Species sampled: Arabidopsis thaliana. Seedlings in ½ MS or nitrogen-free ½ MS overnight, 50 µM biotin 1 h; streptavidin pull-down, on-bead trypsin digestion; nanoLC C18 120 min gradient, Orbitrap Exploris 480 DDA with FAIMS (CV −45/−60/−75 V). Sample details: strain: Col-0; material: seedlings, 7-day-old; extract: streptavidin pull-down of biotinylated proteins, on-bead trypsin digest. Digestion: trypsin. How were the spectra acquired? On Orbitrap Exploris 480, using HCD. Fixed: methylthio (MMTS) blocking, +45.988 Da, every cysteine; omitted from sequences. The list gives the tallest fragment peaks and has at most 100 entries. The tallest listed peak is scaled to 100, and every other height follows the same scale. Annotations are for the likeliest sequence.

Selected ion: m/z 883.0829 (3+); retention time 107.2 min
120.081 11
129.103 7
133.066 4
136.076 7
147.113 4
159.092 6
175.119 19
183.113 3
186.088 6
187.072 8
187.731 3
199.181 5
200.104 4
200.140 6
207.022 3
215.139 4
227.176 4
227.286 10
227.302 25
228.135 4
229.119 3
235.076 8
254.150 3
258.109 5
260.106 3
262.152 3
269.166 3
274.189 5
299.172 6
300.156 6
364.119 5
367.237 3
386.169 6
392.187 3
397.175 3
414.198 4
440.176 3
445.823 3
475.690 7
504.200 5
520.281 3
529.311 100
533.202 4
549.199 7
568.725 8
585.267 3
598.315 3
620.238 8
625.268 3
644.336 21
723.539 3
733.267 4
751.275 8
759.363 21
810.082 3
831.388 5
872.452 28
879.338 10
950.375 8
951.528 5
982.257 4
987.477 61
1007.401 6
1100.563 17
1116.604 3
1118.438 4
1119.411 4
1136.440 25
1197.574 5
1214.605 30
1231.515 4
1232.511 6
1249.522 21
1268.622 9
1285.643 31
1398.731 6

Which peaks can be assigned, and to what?
175.12: y1 +R, 274.19: y2 +V, 529.31: y5 +PSA, 644.34: y6 +D, 759.36: y7 +D, 872.45: y8 +L, 987.48: y9 +D, 1100.56: y10 +L, 1214.61: y11 +N, 1285.64: y12 +A, 1398.73: y13 +I, 235.08: b2 +M(ox)S, 364.12: b3 +E, 549.20: b5 +GQ, 620.24: b6 +A, 751.28: b7 +M, 879.34: b8 +Q, 950.38: b9 +A, 1007.40: b10 +G, 1136.44: b11 +E, 1249.52: b12 +L, 1197.57: y11-NH3, 1268.62: y12-NH3, 733.27: b7-H2O, 1118.44: b11-H2O, 1119.41: b11-NH3, 1231.52: b12-H2O, 186.09: GQ internal, 187.07: EG internal, 199.18: LI-CO internal, 200.10: QA internal, 200.14: NL-CO internal, 227.18: LI internal, 228.14: NL internal, 229.12: LD internal, 258.11: AGE internal, 260.11: MQ internal, 299.17: IAN internal, 300.16: GEL internal, 386.17: EGQA internal, 414.20: ANLD internal, 1232.51: b12-H2O M+1

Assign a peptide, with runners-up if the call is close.
M(ox)SEGQAMQAGELIANLDLDDPSAVR (confidence 99%)